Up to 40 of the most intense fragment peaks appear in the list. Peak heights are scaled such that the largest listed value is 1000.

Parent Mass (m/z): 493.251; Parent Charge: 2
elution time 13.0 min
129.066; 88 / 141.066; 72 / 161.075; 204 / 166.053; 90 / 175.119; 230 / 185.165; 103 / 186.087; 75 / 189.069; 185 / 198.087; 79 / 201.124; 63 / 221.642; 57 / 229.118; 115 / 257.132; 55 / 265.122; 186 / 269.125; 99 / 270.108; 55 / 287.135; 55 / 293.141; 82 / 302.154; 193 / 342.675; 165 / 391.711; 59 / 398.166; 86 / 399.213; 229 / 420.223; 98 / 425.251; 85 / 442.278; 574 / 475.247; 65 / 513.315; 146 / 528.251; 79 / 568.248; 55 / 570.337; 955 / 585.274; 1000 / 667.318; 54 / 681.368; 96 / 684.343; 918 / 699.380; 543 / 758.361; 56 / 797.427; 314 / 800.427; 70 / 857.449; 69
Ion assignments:
175.119: y1 +R
399.213: y3 +HS
528.251: y4 +E
585.274: y5 +G
293.141: y5²⁺
684.343: y6 +V
342.675: y6²⁺
797.427: y7 +I
189.069: b2 +GM
302.154: b3 +I
568.248: y5-NH3
667.318: y6-NH3
161.075: a2
Likeliest peptide: GMIVGEHSR [strong, 90%]
Mods: none | Cleavages seen: 6 of 8 | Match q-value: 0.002 | Observed mass: 984.487 Da | Order not shown by the fragments: G1-M2, H7-S8

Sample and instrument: The analysed material came from Moorella thermoacetica ATCC 39073. Sample conditions: strain: ATCC 39073. The sample was digested using trypsin. Mass spectrometer Orbitrap Fusion Lumos, fragmentation HCD.